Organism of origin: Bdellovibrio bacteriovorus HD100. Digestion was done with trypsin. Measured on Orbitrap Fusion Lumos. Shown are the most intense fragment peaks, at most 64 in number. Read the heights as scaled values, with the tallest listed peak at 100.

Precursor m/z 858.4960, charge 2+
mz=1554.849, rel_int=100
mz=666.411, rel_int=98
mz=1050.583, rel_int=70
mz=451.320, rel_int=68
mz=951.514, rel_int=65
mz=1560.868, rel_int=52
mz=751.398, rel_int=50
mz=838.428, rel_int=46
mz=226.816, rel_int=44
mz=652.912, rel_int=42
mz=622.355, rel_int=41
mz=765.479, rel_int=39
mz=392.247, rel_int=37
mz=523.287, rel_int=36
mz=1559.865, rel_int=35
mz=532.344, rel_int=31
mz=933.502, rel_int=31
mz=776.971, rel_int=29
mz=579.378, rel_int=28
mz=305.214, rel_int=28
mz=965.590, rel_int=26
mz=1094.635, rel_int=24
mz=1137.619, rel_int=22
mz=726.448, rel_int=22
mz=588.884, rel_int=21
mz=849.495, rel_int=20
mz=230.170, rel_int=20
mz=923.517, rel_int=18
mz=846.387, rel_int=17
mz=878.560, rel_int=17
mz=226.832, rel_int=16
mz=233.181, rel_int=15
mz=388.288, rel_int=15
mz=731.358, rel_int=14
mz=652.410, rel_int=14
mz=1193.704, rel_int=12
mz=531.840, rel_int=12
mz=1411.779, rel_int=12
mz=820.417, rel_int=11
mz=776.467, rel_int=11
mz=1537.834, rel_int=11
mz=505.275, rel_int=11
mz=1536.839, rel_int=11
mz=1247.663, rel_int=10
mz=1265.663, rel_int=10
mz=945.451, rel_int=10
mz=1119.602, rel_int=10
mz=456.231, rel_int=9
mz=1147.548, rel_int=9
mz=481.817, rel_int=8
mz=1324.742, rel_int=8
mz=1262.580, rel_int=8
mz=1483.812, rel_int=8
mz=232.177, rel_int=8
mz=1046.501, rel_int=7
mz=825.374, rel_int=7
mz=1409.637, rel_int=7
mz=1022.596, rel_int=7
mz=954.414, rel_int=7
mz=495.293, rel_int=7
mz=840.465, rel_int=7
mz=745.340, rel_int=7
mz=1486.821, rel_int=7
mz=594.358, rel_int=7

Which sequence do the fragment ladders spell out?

Precursor m/z = 858.4960, charge = 2+, neutral mass = 1714.977 Da.

y series, C-terminal end first, starting from the mass of water plus a proton (19.018):
y1 451.320: +432.302 = K(+304.21)
y2 579.378: +128.058 = Q
y3 666.411: +87.033 = S
y4 765.479: +99.068 = V
y5 878.560: +113.081 = L/I
y6 965.590: +87.030 = S
y7 1094.635: +129.045 = E
y8 1193.704: +99.069 = V
y9 1324.742: +131.038 = M
Taking the last y ion from MH+ leaves 391.24 = S with the terminal +304.21

b ions read from the N-terminal end; the starting point is a proton (1.007):
b1 392.247: +391.240 = S with the terminal +304.21
b2 523.287: +131.040 = M
b3 622.355: +99.068 = V
b4 751.398: +129.043 = E
b5 838.428: +87.030 = S
b6 951.514: +113.086 = L/I
b7 1050.583: +99.069 = V
b8 1137.619: +87.036 = S
b9 1265.663: +128.044 = Q
Going from the last b ion to the whole peptide (MH+ minus water): 432.31 = K(+304.21)

So the match is (+304.21)-SMVESLVSQK(+304.21), and its mass works out to 1714.978 Da. Telling L from I takes more than these masses.

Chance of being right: 99%
Fragment annotation:
- y_1, 451.32
- y_2, 579.38
- y_3, 666.41
- y_4, 765.48
- y_5, 878.56
- y_6, 965.59
- y_7, 1094.64
- y_8, 1193.70
- y_9, 1324.74
- b_1, 392.25
- b_2, 523.29
- b_3, 622.36
- b_4, 751.40
- b_5, 838.43
- b_6, 951.51
- b_7, 1050.58
- b_8, 1137.62
- b_9, 1265.66
- b_2-H2O, 505.28
- b_5-H2O, 820.42
- b_6-H2O, 933.50
- b_8-H2O, 1119.60
- b_9-H2O, 1247.66
- a_2, 495.29
- a_3, 594.36
- a_6, 923.52
- precursor-H2O²⁺, 849.50
- tag ion, 305.21
Looks chimeric with: (+304.21)-GK(+304.21)PATLQFTPTANSFDTTVDFQGSHR, charge 4, m/z 858.70; its peaks: y_4 456.23, y_6 731.36, y_7 846.39, y_8 945.45, y_9 1046.50, y_10 1147.55, y_11 1262.58, y_12 1409.64